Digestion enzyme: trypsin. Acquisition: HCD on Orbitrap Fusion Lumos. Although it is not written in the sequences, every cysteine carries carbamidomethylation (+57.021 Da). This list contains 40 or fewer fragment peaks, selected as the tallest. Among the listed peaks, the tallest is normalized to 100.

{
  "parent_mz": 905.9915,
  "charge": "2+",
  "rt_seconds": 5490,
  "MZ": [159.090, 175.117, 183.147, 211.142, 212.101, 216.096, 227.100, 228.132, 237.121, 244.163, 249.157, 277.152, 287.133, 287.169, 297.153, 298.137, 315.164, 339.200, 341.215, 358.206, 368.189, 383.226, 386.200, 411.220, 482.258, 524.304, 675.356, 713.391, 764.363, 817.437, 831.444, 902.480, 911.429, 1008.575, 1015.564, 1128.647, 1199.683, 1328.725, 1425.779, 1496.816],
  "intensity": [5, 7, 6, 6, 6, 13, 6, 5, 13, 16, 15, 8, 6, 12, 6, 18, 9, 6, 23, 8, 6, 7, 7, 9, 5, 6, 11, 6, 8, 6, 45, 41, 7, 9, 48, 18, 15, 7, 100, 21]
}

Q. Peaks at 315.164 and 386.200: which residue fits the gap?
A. Gap of 71.036 observed, consistent with residue mass 71.037 for alanine (A).

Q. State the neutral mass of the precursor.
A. Neutral mass = 2 × (m/z − 1.00728) = 1809.968 Da.

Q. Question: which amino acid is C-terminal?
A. R, that is, arginine.

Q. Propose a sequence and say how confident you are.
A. SAGVAPEAILAGVINAMAR
Confidence: very high

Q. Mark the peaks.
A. y1 = 175.117 | y6 = 675.356 | y8 = 831.444 | y9 = 902.480 | y10 = 1015.564 | y11 = 1128.647 | y12 = 1199.683 | y13 = 1328.725 | y14 = 1425.779 | y14²⁺ = 713.391 | y15 = 1496.816 | b3 = 216.096 | b4 = 315.164 | b5 = 386.200 | b4-H2O = 297.153 | b5-H2O = 368.189 | a4 = 287.169 | a5 = 358.206 | PE internal = 227.100 | IN internal = 228.132 | APE internal = 298.137 | LAGV internal = 341.215 | PEAI internal = 411.220 | PEAIL internal = 524.304